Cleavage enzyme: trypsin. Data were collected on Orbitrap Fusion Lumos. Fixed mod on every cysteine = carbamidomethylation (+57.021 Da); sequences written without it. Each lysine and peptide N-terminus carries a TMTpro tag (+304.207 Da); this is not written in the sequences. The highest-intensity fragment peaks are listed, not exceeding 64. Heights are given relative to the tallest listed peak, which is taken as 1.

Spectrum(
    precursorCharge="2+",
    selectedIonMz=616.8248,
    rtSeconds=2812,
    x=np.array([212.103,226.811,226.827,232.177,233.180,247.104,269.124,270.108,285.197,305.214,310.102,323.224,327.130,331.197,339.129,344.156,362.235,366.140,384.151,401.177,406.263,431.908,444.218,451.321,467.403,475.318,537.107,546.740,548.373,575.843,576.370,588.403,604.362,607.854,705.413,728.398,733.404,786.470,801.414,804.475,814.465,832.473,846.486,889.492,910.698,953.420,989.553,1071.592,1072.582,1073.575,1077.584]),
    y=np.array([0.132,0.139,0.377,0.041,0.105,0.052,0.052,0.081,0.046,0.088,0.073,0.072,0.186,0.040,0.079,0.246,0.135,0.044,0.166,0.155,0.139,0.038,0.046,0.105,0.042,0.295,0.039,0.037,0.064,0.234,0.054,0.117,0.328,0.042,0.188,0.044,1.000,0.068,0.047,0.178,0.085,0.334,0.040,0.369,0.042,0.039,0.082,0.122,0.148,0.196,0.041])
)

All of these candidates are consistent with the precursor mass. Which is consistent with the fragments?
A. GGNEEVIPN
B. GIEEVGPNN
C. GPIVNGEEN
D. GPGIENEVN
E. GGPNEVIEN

Choice B (GIEEVGPNN). Number of matched b and y ions: 1 for A, 9 for B, 1 for C, 1 for D and 1 for E.

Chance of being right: 99%
Ions assigned:
247.104	y2 +NN
344.156	y3 +P
401.177	y4 +G
362.235	b1 +G
475.318	b2 +I
604.362	b3 +E
733.404	b4 +E
832.473	b5 +V
889.492	b6 +G
327.130	y3-NH3
384.151	y4-NH3
814.465	b5-H2O
576.370	a3
705.413	a4
804.475	a5
212.103	internal-PN
269.124	internal-GPN
305.214	tag ion